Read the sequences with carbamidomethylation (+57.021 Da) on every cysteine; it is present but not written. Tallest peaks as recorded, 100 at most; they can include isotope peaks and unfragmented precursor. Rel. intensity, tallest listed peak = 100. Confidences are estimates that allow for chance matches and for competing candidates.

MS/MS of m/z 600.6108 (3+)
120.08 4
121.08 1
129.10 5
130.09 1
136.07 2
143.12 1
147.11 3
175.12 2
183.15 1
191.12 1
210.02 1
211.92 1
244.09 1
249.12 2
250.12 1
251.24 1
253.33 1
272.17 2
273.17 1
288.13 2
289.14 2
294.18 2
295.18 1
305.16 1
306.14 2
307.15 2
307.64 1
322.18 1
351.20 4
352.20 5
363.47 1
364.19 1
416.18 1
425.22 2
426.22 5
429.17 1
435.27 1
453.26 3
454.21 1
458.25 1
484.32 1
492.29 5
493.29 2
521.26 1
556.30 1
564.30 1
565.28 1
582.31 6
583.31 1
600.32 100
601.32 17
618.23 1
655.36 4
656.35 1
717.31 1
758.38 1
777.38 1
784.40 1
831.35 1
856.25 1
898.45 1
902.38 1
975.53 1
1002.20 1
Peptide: FAM[+15.9949]HDVNANEYGIFR
P(correct): 0.99
Chemical formula: C80H114N22O24S
Monoisotopic mass: 1798.8097 Da
Matched intensity: 14%
Protein: FERM domain-containing protein (tln-1, G5EGK1)
Order not fixed by the main ion series: F1-D5
Ions assigned:
120.08 → Imm-F
121.08 → Imm-F+i
136.07 → Imm-Y
175.12 → y1
191.12 → a2
305.16 → y2-NH3
322.18 → y2
416.18 → b7^2
429.17 → int. NANE
435.27 → y3
492.29 → y4
493.29 → y4+i
618.23 → b5
655.36 → y5
656.35 → y5+i
717.31 → b6
784.40 → y6
831.35 → b7
898.45 → y7
902.38 → b8

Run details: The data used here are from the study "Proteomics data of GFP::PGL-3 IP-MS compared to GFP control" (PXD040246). The sample was sourced from Caenorhabditis elegans. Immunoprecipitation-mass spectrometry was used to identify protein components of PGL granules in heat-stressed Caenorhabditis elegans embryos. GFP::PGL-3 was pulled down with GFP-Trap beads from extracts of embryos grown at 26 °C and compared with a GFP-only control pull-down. Recorded for this sample: material: embryos; treatment: heat stress (26 °C); extract: GFP-Trap immunoprecipitation. Proteolytic enzyme: trypsin. Instrument used: Orbitrap Exploris 480. Fragmentation used: HCD.